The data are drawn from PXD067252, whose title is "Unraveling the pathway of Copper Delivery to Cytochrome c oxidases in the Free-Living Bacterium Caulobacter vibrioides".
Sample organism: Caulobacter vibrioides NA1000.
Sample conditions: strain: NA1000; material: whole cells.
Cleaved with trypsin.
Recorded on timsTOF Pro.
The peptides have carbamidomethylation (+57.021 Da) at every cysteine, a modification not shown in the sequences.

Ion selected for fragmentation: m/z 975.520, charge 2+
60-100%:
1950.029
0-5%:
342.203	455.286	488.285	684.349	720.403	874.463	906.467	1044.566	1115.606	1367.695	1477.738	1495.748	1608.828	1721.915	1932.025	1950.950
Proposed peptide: LDLIQHDAGLSVAEIAER
Chance of being right: 99%
Formula: C84H140N24O29
Calculated mass: 1949.0218 Da
Intensity explained: 97%
Backbone bonds with an ion: 9 of 17
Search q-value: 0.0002
Organism: Caulobacter vibrioides
Measured neutral mass: 1949.025 Da
Termini: one end was not made by the enzyme
Ion assignments:
| m/z | ion |
|---|---|
| 342.203 | b3 |
| 455.286 | b4 |
| 488.285 | y4 |
| 684.349 | y13++ |
| 720.403 | b6 |
| 874.463 | y8 |
| 906.467 | b8 |
| 1044.566 | y10 |
| 1115.606 | y11 |
| 1367.695 | y13 |
| 1477.738 | y14-H2O |
| 1495.748 | y14 |
| 1608.828 | y15 |
| 1721.915 | y16 |
| 1950.029 | parent |